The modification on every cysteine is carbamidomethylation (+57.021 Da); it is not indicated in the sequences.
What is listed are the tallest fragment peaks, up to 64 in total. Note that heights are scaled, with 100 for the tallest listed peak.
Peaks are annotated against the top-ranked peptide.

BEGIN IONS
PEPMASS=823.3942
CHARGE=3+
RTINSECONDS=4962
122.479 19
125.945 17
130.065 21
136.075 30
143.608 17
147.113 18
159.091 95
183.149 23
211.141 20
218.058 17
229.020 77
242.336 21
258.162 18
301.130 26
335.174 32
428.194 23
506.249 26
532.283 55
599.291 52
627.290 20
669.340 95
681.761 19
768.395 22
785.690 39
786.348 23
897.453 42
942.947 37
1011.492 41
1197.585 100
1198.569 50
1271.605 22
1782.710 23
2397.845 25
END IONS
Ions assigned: 532.28 (y(6)) | 669.34 (y(7)) | 335.17 (y(7)^2) | 897.45 (y(9)) | 1011.49 (y(10)) | 506.25 (y(10)^2) | 1197.59 (y(11)) | 599.29 (y(11)^2) | 942.95 (y(18)^2) | 785.69 (y(23)^3) | 211.14 (b(2)) | 428.19 (b(4)) | 1271.61 (b(13)) | 183.15 (a(2)) | 218.06 (int CG) | 301.13 (int WN) | 159.09 (imm(W))
First choice: LPCGGVGVDSDTIWNEVHSAGAAR (0.90)
Modifications: only the fixed ones
Chemical formula: C104H162N32O36S
Mass error: +2.3 ppm
Share of listed intensity explained: 64%
Backbone bonds with an ion: 9 of 23
Protein's organism: Homo sapiens
Measured neutral mass: 2467.161 Da
Order taken from the database: C3-G4, G5-V6, G7-I13, E16-V17, S19-R24

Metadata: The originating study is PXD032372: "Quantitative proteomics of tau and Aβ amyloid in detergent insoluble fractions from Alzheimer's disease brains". Sample organism: Homo sapiens. The sample: material: frontal cortex; clinical group: Alzheimer's disease. Digestion was done with trypsin. Fragment spectra were generated by HCD and measured on Orbitrap Eclipse.